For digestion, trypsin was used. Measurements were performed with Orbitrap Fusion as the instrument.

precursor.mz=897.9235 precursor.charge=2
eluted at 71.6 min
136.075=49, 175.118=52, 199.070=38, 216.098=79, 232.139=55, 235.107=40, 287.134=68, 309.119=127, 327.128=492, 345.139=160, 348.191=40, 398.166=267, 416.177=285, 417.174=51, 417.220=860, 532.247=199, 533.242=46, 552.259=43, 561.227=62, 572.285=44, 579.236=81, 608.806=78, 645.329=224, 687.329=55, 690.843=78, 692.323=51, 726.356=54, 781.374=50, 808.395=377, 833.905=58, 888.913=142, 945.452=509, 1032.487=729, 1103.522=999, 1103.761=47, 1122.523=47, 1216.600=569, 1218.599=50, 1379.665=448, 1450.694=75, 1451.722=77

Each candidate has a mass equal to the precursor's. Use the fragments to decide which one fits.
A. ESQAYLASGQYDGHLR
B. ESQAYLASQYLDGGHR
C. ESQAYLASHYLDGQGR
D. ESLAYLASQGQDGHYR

C.

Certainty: confident
Peak labels: 136.08 -> imm(Y); 175.12 -> y1; 199.07 -> b2-H2O; 216.10 -> int SQ; 232.14 -> y2; 235.11 -> int AY; 287.13 -> int SQA; 327.13 -> b3-H2O; 345.14 -> b3; 348.19 -> int AYL; 398.17 -> b4-H2O; 416.18 -> b4; 417.22 -> y4; 532.25 -> y5; 552.26 -> y10 2+; 561.23 -> b5-H2O; 579.24 -> b5; 608.81 -> y11 2+; 645.33 -> y6; 692.32 -> b6; 781.37 -> y14-NH3 2+; 808.40 -> y7; 888.91 -> parent-H2O 2+; 945.45 -> y8; 1032.49 -> y9; 1103.52 -> y10; 1216.60 -> y11; 1379.67 -> y12; 1450.69 -> y13